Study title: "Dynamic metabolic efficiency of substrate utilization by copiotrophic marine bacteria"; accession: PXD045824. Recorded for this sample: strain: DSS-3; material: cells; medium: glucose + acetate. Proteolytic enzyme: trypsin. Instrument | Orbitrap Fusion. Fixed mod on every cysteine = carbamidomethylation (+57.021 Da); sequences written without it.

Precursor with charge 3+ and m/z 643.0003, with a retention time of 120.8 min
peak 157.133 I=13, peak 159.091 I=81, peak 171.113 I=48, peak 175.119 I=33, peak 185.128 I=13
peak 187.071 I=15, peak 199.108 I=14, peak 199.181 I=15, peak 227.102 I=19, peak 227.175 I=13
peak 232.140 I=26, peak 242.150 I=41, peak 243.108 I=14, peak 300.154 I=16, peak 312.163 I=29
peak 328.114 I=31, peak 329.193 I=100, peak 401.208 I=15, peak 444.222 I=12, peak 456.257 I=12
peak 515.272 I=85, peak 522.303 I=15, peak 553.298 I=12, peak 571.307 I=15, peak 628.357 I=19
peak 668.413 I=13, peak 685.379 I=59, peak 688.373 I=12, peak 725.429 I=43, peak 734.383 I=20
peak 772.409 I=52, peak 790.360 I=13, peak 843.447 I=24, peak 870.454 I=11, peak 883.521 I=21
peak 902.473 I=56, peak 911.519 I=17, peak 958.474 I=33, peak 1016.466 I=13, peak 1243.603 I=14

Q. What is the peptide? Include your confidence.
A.
* AVALDTIADVDASGLWPGR | 99%

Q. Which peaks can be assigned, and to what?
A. 157.133 -> AL-CO internal, 159.091 -> immonium W, 171.113 -> b2, 175.119 -> y1, 185.128 -> AL internal, 187.071 -> AD internal, 232.140 -> y2, 242.150 -> b3, 300.154 -> ALD internal, 312.163 -> y3-NH3, 329.193 -> y3, 444.222 -> SGLW internal, 515.272 -> y4, 553.298 -> b6-H2O, 571.307 -> b6, 628.357 -> y5, 685.379 -> y6, 772.409 -> y7, 843.447 -> y8, 870.454 -> b9, 958.474 -> y9, 1243.603 -> y12
Probably mixed in: ARLDLVGWPETDIFAHS, 3+, precursor 642.99. Ions: 243.108 -> y2, 456.257 -> b4, 668.413 -> b6, 725.429 -> b7, 1016.466 -> y9